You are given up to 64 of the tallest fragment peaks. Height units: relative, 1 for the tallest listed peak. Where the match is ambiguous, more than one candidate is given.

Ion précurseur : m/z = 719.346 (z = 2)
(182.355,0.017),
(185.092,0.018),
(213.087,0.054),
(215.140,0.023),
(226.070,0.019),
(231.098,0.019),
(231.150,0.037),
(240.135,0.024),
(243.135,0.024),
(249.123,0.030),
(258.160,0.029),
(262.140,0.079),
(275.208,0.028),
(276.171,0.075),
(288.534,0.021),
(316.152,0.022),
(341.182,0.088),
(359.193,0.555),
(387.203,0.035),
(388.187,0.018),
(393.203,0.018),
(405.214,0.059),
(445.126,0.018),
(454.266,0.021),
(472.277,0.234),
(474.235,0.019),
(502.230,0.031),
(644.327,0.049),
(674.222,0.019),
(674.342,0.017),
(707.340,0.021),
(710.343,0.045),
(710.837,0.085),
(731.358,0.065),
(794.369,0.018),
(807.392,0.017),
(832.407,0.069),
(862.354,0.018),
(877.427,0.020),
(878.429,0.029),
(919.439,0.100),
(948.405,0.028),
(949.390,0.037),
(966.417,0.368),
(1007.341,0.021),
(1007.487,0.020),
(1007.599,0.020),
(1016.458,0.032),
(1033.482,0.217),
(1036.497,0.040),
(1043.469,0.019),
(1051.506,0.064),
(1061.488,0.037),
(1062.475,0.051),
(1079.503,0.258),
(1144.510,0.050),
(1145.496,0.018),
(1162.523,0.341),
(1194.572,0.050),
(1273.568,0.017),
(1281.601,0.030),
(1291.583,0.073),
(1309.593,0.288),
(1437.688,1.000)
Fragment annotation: [(262.140, "y2"), (359.193, "y3"), (472.277, "y4"), (644.327, "y6"), (731.358, "y7"), (832.407, "y8"), (919.439, "y9"), (1033.482, "y10"), (1162.523, "y11"), (1309.593, "y12"), (276.171, "b2"), (405.214, "b3"), (707.340, "b6"), (794.369, "b7"), (966.417, "b9"), (1079.503, "b10"), (1291.583, "b12"), (341.182, "y3-H2O"), (454.266, "y4-H2O"), (1016.458, "y10-NH3"), (1144.510, "y11-H2O"), (1145.496, "y11-NH3"), (258.160, "b2-H2O"), (387.203, "b3-H2O"), (388.187, "b3-NH3"), (502.230, "b4-NH3"), (948.405, "b9-H2O"), (949.390, "b9-NH3"), (1061.488, "b10-H2O"), (1062.475, "b10-NH3"), (1273.568, "b12-H2O"), (1051.506, "a10"), (710.343, "precursor-H2O^2+"), (710.837, "precursor-NH3^2+"), (1437.688, "precursor"), (185.092, "int(PD-CO)"), (213.087, "int(PD)")]
Top hit: KFENSTSGDLPDK, 99%
PTMs: none; Monoisotopic mass: 1436.6783 Da; Protein match: Coatomer subunit gamma (SEC21, P32074); Protein positions: 8-20; Organism: Saccharomyces cerevisiae; Precursor neutral mass: 1436.677 Da; Stretches of unproven order: G8-D9

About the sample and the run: Derived from Saccharomyces cerevisiae. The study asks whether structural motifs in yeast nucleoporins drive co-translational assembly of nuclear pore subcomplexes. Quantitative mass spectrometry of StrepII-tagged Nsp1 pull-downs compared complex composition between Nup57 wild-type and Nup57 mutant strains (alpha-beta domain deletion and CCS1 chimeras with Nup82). The sample: material: affinity pull-down eluate. The digestion used trypsin. Acquisition instrument: Orbitrap Fusion Lumos. Multiply charged fragments may be listed at their singly charged m/z, since the data were charge-deconvoluted.